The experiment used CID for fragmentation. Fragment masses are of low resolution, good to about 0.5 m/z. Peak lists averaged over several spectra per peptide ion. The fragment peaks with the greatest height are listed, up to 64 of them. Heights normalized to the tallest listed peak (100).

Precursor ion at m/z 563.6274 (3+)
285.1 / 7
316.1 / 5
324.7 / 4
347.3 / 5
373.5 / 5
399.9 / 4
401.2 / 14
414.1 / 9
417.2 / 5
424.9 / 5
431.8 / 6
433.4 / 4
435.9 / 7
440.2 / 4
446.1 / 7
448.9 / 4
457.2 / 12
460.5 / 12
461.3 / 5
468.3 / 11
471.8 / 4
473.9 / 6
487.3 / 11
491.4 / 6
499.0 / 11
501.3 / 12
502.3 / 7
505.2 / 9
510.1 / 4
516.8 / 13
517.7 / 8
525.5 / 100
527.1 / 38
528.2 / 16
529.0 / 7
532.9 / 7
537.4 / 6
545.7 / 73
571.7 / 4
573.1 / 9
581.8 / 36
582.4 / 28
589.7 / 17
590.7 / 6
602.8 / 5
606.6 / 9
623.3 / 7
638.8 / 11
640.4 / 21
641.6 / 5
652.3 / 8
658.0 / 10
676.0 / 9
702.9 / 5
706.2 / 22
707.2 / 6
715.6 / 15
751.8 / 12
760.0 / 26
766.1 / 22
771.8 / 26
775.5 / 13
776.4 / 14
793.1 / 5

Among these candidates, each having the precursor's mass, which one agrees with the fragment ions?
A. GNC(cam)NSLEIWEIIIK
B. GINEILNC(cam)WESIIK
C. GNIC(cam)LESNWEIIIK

Answer: B (GINEILNC(cam)WESIIK).

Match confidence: 99%
Ions assigned: b3 = 285.1; b4 = 414.1; y4 = 460.5; y7^2+ = 468.3; y8^2+ = 525.5; b5 = 527.1; b5 isotope = 528.2; y9^2+ = 581.8; y10^2+ = 638.8; b6 = 640.4; b6 isotope = 641.6; y11^2+ = 702.9; b12^2+ = 715.6; y12^2+ = 760.0; b13^2+ = 771.8; y6 = 775.5